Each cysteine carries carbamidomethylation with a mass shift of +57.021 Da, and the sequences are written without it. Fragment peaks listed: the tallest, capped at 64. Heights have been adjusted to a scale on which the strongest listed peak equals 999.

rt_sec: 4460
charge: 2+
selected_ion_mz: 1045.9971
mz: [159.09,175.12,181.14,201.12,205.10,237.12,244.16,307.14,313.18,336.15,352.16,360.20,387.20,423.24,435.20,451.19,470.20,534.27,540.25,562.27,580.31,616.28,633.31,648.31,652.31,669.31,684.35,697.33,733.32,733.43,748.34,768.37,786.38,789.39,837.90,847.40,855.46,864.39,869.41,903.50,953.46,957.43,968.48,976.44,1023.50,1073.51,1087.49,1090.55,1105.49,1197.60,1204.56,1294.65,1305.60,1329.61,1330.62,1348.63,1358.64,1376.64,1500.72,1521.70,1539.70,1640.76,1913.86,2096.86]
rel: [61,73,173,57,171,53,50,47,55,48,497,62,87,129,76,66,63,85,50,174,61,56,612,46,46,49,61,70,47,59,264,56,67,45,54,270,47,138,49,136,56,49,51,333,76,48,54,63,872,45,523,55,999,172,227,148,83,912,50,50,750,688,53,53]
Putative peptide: FGFVTYATVEEVDAAMNAR (confidence 0.99)
Modifications: none
Chemical formula: C93H139N23O30S
Error: +0.8 ppm
Bond coverage: 15 of 18
Identified fragments: 175.12 y(1) | 201.12 int. VT | 205.10 b(2) | 336.15 int. TYA | 352.16 b(3) | 360.20 y(3) | 534.27 b(5)-18 | 562.27 y(5) | 616.28 y(6)-17 | 633.31 y(6) | 697.33 b(6)-18 | 748.34 y(7) | 768.37 b(7)-18 | 786.38 b(7) | 847.40 y(8) | 869.41 b(8)-18 | 968.48 b(9)-18 | 976.44 y(9) | 1087.49 y(10)-18 | 1105.49 y(10) | 1204.56 y(11) | 1305.60 y(12) | 1358.64 y(13)-18 | 1376.64 y(13) | 1521.70 y(14)-18 | 1539.70 y(14) | 1640.76 y(15)

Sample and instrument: Species: Homo sapiens. Sample conditions: strain: HCA2-hTert; material: primary fibroblasts; genotype: wild type; treatment: heavy SILAC labeling (13C6 Arg, 13C6 Lys); time: 4 days of labeling; medium: SILAC MEM with 15% dialyzed FBS; setting: confluent quiescent culture; fraction: 6. Peptide fragmentation: HCD.